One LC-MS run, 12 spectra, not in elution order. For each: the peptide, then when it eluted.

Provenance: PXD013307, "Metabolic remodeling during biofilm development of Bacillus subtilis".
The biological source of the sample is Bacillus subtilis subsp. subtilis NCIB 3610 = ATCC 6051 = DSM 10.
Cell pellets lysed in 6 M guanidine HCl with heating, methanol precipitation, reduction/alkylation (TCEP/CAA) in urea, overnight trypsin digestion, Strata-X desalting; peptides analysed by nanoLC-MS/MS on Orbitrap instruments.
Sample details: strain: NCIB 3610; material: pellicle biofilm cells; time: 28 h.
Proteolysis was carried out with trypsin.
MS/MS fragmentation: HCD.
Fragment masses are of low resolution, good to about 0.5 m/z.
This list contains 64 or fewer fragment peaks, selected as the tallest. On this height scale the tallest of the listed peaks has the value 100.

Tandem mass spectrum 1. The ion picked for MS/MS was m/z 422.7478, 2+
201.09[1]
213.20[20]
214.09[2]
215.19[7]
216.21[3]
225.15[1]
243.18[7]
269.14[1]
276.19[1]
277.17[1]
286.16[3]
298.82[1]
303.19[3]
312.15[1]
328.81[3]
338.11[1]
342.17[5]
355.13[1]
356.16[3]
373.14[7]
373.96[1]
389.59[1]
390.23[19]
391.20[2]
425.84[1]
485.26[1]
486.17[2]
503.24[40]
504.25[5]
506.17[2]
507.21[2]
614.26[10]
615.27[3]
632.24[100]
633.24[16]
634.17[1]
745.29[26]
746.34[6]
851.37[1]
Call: VLEISQR (prob. 99%)
Matched peaks:
b(2) 213.20
y(4)-H2O²⁺ 243.18
y(2)-NH3 286.16
y(2) 303.19
b(3) 342.17
y(3) 390.23
y(3)+i 391.20
y(4) 503.24
y(4)+i 504.25
y(5)-H2O 614.26
y(5) 632.24
y(5)+i 633.24
y(6) 745.29
y(6)+i 746.34
Recorded at 24.6 min

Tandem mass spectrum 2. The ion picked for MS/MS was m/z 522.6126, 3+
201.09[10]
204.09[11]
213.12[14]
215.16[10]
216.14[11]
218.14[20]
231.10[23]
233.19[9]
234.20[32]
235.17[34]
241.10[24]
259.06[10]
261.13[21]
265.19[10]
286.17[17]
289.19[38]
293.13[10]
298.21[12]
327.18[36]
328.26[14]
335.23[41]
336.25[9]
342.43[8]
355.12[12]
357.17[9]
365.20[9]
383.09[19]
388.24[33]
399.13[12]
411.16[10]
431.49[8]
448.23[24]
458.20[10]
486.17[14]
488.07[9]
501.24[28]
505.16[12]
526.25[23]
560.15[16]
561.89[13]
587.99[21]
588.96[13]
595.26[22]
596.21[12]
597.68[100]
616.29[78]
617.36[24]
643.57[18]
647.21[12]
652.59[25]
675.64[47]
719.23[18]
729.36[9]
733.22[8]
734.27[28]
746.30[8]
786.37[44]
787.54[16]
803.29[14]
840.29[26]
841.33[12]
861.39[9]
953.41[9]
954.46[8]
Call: ESGVAREELFITSK (prob. 99%)
Matched peaks:
y(2) 234.20
y(3) 335.23
b(4)-H2O or y(6)²⁺ 355.12
b(7)²⁺ 365.20
y(4) 448.23
b(9)²⁺ 486.17
y(9)²⁺ 561.89
y(5) 595.26
y(10)²⁺ 597.68
b(11)²⁺ 616.29
y(12)²⁺ 675.64
y(13)²⁺ 719.23
b(7) 729.36
Recorded at 33.8 min

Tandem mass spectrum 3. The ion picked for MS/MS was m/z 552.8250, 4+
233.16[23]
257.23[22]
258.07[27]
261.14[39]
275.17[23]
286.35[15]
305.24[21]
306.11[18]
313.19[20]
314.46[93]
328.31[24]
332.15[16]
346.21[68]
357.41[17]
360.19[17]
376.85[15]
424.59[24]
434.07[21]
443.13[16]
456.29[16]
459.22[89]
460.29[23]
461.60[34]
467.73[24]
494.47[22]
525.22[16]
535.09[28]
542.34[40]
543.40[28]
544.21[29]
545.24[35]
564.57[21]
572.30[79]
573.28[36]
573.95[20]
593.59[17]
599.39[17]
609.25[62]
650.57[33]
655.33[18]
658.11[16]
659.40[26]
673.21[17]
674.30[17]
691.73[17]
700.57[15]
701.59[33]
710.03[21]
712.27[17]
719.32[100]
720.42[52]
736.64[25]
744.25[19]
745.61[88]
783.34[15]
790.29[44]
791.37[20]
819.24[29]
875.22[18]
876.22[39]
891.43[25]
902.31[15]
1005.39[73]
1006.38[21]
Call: KKVSVIGAGFTGATTAFLIAQK (prob. 99%)
Matched peaks:
b(2) 257.23
y(2)-NH3 258.07
y(2) 275.17
b(6)²⁺ or a(3) 328.31
y(3) 346.21
y(6)²⁺ 360.19
y(4) 459.22
y(4)+i 460.29
b(10)²⁺ 494.47
b(5) 542.34
b(11)²⁺ 545.24
y(5) 572.30
b(13)²⁺ 609.25
b(6) 655.33
b(14)²⁺ 659.40
b(15)²⁺ 710.03
y(6) 719.32
y(6)+i 720.42
b(16)²⁺ 745.61
y(7) 790.29
y(7)+i 791.37
b(17)²⁺ 819.24
y(8) 891.43
Recorded at 47.5 min

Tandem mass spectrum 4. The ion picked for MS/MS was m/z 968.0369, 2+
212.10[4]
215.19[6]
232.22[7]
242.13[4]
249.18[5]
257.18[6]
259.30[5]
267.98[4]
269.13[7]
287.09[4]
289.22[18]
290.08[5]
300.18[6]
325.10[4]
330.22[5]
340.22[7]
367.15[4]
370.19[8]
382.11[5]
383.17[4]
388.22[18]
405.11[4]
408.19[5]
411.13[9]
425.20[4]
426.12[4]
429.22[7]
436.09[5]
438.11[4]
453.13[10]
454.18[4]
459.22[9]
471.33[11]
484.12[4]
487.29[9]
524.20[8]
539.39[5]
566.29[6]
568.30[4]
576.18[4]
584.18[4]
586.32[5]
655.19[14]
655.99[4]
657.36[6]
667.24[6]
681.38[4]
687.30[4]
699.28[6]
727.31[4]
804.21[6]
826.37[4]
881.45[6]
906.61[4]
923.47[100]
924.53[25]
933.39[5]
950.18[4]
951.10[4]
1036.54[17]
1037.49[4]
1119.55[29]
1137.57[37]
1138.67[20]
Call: LAGQTIDVTLPGNPVAVGGR (prob. 99%)
Matched peaks:
y(2) 232.22
b(3) 242.13
y(3) 289.22
y(4) 388.22
b(5)-H2O 453.13
y(5) 459.22
b(5) 471.33
b(6)-H2O 566.29
y(7) 655.19
b(7)-H2O 681.38
b(7) 699.28
y(9) 826.37
b(9)-H2O 881.45
y(10) 923.47
y(10)+i 924.53
y(11) 1036.54
y(11)+i 1037.49
y(12)-H2O 1119.55
y(12) 1137.57
y(12)+i 1138.67
Recorded at 47.0 min

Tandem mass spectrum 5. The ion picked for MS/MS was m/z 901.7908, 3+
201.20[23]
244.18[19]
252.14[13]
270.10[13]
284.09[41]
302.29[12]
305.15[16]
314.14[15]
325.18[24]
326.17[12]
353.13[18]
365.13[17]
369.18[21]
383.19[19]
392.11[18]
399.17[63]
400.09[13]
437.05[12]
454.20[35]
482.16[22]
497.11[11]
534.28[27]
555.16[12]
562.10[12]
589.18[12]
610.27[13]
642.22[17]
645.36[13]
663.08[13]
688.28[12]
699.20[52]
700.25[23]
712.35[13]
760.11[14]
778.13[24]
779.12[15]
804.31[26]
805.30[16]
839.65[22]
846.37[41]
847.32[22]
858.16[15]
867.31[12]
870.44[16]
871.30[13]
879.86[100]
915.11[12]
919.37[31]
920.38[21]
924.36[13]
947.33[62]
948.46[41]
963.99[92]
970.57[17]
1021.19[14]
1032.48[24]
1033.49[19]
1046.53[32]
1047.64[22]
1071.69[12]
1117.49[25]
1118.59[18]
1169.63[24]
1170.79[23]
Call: EAISVGATQLPLNEYAVTFGSYSSAK (prob. 99%)
Matched peaks:
y(3) 305.15
b(3) 314.14
b(4)-H2O 383.19
y(4) 392.11
b(5)-H2O 482.16
y(5) 555.16
b(7)-H2O 610.27
y(6) 642.22
y(7) 699.20
y(7)+i 700.25
b(14)²⁺ 712.35
y(8) 846.37
y(8)+i 847.32
y(16)²⁺ 867.31
y(17)²⁺ 924.36
y(9) 947.33
y(9)+i 948.46
b(10) 970.57
y(10) 1046.53
y(10)+i 1047.64
y(11) 1117.49
y(11)+i 1118.59
Recorded at 55.7 min

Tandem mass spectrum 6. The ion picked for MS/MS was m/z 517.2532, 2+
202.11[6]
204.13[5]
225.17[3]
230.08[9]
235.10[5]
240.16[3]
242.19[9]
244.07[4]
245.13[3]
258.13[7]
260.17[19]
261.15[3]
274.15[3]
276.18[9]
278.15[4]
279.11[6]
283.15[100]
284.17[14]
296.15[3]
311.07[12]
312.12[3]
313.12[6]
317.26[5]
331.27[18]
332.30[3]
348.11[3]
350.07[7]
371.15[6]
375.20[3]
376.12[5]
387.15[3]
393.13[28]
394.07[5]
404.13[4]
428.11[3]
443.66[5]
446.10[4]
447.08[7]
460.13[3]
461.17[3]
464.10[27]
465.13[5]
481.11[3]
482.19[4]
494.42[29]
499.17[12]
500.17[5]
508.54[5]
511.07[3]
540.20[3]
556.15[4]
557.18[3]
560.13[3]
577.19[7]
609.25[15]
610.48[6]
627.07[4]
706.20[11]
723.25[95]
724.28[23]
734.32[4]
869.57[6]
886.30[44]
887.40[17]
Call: FYNDYALK (prob. 99%)
Matched peaks:
y(2)-H2O 242.19
y(2) 260.17
a(2) 283.15
b(2) 311.07
y(3) 331.27
y(4) 494.42
b(4) 540.20
y(5) 609.25
y(6)-NH3 706.20
y(6) 723.25
y(6)+i 724.28
y(7) 886.30
Recorded at 31.0 min

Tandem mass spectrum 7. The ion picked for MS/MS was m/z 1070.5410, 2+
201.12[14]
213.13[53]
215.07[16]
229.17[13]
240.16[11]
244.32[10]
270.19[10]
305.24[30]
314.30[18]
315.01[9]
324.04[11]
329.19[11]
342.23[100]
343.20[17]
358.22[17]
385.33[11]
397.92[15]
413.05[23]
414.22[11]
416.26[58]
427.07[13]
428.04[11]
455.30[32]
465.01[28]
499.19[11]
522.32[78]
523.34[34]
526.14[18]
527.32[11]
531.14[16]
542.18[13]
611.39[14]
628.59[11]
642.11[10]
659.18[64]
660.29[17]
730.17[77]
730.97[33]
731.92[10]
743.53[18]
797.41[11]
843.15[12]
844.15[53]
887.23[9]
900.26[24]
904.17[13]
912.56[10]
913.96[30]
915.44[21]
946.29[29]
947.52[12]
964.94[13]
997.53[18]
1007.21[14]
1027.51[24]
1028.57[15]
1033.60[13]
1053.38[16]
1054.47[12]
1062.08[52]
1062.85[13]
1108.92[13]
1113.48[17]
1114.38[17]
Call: LVEIAEKEDAQAIAHGC(+57.02)TGK (prob. 99%)
Matched peaks:
b(2) 213.13
y(3) 305.24
a(3) 314.30
b(3)-H2O 324.04
b(3) 342.23
b(4) 455.30
y(4) 465.01
y(5) 522.32
y(5)+i 523.34
b(5) 526.14
y(6) 659.18
y(6)+i 660.29
y(7) 730.17
y(7)+i 730.97
y(14)²⁺ 743.53
b(8) 912.56
b(9) 1027.51
b(9)+i 1028.57
y(11) 1113.48
Recorded at 29.0 min

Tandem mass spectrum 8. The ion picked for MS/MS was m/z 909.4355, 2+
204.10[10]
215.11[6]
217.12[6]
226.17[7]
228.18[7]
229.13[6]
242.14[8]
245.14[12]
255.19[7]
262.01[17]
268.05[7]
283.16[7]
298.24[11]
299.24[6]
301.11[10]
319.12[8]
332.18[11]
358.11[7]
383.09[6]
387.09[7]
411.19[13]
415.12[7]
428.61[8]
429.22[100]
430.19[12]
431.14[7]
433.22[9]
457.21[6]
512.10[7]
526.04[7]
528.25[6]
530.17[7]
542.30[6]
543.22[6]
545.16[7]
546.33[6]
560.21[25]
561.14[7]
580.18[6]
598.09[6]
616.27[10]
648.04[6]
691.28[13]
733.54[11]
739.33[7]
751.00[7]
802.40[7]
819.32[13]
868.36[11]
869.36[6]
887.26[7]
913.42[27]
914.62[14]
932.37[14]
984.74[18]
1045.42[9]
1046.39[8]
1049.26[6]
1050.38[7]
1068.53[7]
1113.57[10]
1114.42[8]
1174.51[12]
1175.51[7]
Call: NM(+15.99)GPLDELLQMMPGAGK (prob. 99%)
Matched peaks:
y(2) 204.10
b(2)-NH3 245.14
b(2) 262.01
b(3)-H2O 301.11
b(3) 319.12
y(4) 332.18
y(5)-H2O 411.19
y(5) 429.22
y(5)+i 430.19
b(5)-NH3 512.10
y(6)-H2O 542.30
y(6) 560.21
y(6)+i 561.14
a(6) 616.27
y(7) 691.28
y(8) 819.32
b(8)-H2O 868.36
y(9) 932.37
y(10) 1045.42
y(11) 1174.51
y(11)+i 1175.51
Recorded at 63.7 min

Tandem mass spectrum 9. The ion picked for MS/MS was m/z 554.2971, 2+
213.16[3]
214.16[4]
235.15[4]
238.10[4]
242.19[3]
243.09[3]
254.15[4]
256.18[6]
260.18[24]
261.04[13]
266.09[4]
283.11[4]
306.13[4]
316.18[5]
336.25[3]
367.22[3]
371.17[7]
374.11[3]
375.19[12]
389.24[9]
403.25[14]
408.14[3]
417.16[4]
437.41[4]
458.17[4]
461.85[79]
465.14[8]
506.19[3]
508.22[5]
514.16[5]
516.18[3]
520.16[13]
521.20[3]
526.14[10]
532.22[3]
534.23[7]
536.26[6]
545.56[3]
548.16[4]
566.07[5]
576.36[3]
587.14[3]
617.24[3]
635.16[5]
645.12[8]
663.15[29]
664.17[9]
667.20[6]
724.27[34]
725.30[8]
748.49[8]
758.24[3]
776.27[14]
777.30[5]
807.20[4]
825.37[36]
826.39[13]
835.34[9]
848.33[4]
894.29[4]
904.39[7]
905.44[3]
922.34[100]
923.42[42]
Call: GKPTGFMEIK (prob. 99%)
Matched peaks:
y(2)-H2O 242.19
y(2) 260.18
b(3)-NH3 266.09
b(3) 283.11
y(3)-H2O 371.17
y(3) 389.24
y(8)²⁺ 461.85
y(4) 520.16
y(4)+i 521.20
y(9)²⁺ 526.14
y(5) 667.20
y(6) 724.27
y(6)+i 725.30
y(7) 825.37
y(7)+i 826.39
b(8) 848.33
y(8)-H2O 904.39
y(8) 922.34
y(8)+i 923.42
Recorded at 29.2 min

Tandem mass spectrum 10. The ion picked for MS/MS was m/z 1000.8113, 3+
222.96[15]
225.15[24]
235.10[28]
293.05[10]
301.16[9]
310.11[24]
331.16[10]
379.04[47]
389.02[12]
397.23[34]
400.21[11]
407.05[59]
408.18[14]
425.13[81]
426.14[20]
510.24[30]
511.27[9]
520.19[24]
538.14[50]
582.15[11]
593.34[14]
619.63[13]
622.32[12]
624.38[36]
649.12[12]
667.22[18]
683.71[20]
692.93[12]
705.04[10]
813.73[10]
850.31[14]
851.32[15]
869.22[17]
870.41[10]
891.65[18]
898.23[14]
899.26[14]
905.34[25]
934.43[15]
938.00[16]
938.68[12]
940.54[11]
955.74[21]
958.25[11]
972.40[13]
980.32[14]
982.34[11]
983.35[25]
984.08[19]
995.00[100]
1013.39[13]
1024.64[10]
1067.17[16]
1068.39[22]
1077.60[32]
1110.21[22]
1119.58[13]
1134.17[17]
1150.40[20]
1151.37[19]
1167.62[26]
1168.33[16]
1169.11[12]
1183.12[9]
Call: EASHIEDSFSTGLLEHPHYTRPADYK (prob. 98%)
Matched peaks:
y(2)-NH3 293.05
y(2) 310.11
b(4)-H2O 407.05
b(4)-H2O+i 408.18
y(3) or b(4) 425.13
a(5) 510.24
b(5)-H2O 520.19
b(5) 538.14
y(5) 593.34
y(10)²⁺ 624.38
b(6) 667.22
y(11)²⁺ 692.93
y(7) 850.31
b(8)-H2O 851.32
b(8) 869.22
y(23)³⁺ 905.34
y(8) 1013.39
y(19)²⁺ 1110.21
y(9) 1150.40
y(9)+i 1151.37
y(20)²⁺ 1167.62
Recorded at 34.9 min

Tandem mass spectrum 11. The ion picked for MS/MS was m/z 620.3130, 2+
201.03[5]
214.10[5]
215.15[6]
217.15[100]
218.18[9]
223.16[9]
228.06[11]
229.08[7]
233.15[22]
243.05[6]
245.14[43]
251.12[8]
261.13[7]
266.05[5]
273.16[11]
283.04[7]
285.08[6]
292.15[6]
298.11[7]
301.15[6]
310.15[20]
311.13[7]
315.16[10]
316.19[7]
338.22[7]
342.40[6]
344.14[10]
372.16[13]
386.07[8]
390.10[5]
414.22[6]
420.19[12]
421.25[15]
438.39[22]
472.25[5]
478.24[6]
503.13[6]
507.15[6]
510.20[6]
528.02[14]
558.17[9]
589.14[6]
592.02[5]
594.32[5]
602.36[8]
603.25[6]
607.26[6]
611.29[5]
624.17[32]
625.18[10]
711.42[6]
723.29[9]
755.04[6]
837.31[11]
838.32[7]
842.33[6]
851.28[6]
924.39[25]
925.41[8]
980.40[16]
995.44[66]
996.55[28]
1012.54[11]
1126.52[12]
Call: LMASNVWQYK (prob. 99%)
Matched peaks:
a(2) 217.15
b(2) 245.14
y(2)-H2O 292.15
b(3)-H2O 298.11
y(2) 310.15
y(3)-H2O 420.19
y(3)-NH3 421.25
y(3) 438.39
y(4)-NH3 607.26
precursor-H2O²⁺ 611.29
y(4) 624.17
y(4)+i 625.18
y(5) 723.29
y(6) 837.31
y(6)+i 838.32
y(7) 924.39
y(7)+i 925.41
y(8) 995.44
y(8)+i 996.55
y(9) 1126.52
Recorded at 37.8 min

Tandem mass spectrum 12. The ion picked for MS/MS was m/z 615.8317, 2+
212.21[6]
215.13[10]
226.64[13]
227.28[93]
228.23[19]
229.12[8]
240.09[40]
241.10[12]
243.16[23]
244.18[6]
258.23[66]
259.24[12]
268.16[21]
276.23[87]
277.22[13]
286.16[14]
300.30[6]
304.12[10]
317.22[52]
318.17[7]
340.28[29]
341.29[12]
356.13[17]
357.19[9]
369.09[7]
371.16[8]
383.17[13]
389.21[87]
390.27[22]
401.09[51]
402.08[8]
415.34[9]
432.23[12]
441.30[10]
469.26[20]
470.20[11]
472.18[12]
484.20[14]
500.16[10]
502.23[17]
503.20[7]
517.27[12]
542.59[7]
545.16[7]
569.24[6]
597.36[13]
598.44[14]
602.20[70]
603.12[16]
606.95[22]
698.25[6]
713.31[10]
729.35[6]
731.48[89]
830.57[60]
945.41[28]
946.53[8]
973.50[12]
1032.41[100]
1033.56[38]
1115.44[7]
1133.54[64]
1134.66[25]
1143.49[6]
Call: EQEDIVKIEK (prob. 99%)
Matched peaks:
b(2)-H2O 240.09
b(2) 258.23
y(2) 276.23
b(3)-H2O 369.09
y(3)-H2O 371.16
y(3) 389.21
y(3)+i 390.27
b(4)-H2O 484.20
b(4) 502.23
b(4)+i 503.20
y(4) 517.27
b(5)-H2O 597.36
y(5)-H2O or b(5)-NH3 598.44
precursor-H2O²⁺ 606.95
y(6) 729.35
y(8) 973.50
Recorded at 25.7 min